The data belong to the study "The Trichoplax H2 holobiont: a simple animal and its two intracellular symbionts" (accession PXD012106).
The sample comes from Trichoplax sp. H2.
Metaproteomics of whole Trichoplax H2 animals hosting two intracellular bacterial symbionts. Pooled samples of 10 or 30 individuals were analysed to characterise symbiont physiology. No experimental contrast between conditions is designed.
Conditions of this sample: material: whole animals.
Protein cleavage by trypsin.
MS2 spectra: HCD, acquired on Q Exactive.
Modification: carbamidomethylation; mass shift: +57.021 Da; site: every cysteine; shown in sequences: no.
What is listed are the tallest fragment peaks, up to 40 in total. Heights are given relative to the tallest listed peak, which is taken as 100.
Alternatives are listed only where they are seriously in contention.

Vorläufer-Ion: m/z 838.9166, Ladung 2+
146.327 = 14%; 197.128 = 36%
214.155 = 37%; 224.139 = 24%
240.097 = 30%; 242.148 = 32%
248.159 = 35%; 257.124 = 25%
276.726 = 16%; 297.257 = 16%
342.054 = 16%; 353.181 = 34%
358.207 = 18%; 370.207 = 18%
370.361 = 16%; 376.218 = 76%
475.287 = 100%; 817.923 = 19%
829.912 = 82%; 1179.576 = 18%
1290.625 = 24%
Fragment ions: 214.155: a2, 224.139: b2-H2O, 242.148: b2, 248.159: y2, 257.124: QQ internal, 353.181: b3-NH3, 358.207: y3-H2O, 370.207: b3, 376.218: y3, 475.287: y4, 829.912: precursor-H2O^2+
What it could be:
  QLQQETNCTVVQTK - 90%
Modifications: only the fixed ones; Molecular formula: C68H117N21O26S; Monoisotopic mass: 1675.8199 Da; Precursor error: -0.8 ppm; Protein: Protein XRP2 (TRIADDRAFT_18240, B3RKH3)